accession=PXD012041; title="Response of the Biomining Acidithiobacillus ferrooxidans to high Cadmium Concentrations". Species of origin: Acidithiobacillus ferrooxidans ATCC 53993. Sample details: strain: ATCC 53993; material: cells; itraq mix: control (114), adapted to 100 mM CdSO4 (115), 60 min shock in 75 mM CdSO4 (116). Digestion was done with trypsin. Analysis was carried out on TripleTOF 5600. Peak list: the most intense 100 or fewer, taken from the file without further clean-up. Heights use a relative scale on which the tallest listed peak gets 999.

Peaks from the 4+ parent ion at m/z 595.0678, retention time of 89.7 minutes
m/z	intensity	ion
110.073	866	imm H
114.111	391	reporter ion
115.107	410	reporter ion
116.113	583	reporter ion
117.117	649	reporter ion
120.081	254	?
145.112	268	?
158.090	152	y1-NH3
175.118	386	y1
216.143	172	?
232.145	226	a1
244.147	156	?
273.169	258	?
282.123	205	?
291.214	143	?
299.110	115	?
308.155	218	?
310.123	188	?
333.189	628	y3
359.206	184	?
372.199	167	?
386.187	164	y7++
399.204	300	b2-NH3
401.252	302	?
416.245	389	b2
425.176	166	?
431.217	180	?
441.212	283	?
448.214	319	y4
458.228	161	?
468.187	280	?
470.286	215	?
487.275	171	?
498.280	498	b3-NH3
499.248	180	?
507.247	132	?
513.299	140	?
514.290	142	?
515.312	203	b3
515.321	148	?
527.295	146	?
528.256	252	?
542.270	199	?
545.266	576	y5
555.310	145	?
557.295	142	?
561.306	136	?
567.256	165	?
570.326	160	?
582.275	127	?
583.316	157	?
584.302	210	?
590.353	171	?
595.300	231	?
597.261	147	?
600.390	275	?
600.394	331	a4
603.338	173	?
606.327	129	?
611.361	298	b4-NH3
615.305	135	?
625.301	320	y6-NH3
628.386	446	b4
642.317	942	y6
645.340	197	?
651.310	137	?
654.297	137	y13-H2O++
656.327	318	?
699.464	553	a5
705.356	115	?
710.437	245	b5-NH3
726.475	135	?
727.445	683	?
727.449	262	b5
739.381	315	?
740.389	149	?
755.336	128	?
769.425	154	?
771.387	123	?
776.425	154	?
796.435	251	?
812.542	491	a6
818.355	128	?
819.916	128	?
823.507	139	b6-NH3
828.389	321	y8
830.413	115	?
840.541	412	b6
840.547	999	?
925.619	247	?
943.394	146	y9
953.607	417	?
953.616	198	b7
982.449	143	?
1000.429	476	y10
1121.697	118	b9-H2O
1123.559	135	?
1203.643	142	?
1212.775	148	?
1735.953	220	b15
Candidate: [+144.1021]-DRVIVLIVSTHGDGEPPDSAR, 0.99
Mods: an iTRAQ 4-plex tag on the N-terminus; Elemental formula: C99[13C]3H169N30[15N]O34; Share of listed intensity explained: 49%; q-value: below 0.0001; Source protein: Sulfite reductase [NADPH] flavoprotein alpha-component (DN052_11835, A0A2W1K3P6); Protein positions: 103-123; Precursor neutral mass: 2376.242 Da